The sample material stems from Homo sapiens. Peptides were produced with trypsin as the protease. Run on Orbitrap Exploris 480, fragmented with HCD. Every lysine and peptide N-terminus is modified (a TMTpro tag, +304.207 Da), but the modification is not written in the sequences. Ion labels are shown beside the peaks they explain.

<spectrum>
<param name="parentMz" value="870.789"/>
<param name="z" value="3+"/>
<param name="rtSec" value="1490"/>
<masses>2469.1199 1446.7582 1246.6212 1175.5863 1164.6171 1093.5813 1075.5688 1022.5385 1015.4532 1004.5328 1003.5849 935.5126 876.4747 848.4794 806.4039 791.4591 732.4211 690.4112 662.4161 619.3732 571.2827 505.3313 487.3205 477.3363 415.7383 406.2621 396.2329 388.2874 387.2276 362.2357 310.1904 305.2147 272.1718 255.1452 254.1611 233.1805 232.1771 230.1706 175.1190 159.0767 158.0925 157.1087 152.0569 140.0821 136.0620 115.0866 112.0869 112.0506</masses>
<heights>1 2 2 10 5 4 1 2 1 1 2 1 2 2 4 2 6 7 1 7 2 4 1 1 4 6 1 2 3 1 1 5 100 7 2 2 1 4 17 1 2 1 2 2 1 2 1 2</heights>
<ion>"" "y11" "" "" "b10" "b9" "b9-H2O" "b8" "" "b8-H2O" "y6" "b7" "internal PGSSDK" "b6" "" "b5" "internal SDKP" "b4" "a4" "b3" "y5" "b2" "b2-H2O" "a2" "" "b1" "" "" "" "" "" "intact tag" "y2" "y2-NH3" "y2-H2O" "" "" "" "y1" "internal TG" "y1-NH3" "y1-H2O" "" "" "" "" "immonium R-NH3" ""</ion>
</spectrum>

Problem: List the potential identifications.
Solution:
- TVNATGSSAAPGSSDKPSDPR | 0.99

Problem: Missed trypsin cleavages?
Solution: Count: 0.

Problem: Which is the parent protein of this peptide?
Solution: Zinc finger CCCH domain-containing protein 4 (ZC3H4, Q9UPT8), residues 1052 to 1072.

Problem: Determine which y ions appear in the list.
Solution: y1, y2, y5, y6 and y11.